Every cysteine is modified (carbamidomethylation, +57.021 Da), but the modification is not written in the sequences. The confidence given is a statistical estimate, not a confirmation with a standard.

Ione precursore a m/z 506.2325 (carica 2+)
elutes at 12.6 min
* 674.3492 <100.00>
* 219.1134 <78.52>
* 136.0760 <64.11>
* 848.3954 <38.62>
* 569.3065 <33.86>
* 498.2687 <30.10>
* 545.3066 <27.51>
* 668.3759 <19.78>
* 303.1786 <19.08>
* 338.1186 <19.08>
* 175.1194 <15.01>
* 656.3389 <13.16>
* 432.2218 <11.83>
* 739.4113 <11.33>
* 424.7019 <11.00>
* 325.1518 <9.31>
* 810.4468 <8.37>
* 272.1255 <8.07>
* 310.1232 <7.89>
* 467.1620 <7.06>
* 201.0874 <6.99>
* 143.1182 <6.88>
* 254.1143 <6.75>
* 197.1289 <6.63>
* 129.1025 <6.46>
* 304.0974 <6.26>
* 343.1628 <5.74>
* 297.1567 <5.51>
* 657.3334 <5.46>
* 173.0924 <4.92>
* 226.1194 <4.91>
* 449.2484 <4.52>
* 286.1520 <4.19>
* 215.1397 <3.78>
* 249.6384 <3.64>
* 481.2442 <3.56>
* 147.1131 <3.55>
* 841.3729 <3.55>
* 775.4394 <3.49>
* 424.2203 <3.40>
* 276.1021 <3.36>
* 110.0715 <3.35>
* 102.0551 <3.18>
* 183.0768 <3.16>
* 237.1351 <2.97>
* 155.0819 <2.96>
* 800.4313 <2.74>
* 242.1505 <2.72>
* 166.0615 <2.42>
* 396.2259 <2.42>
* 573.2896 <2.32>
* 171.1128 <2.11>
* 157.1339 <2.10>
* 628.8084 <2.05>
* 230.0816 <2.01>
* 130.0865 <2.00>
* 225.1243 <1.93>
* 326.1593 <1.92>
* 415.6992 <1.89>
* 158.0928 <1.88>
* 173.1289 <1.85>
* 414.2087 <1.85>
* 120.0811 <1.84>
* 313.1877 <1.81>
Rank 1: no peptide assigned
Observed mass: 1010.450 Da

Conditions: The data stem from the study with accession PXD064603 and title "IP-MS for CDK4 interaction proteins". The sample originates from Homo sapiens. Sample details: strain: HEK-293T; material: cells; genotype: Flag-CDK4 overexpression; treatment: anti-Flag immunoprecipitation; time: 48 h after transfection; extract: Flag M2-agarose pull-down, SDS-PAGE. Peptides were generated by digestion with trypsin. Which instrument and fragmentation? Orbitrap Fusion Lumos and HCD.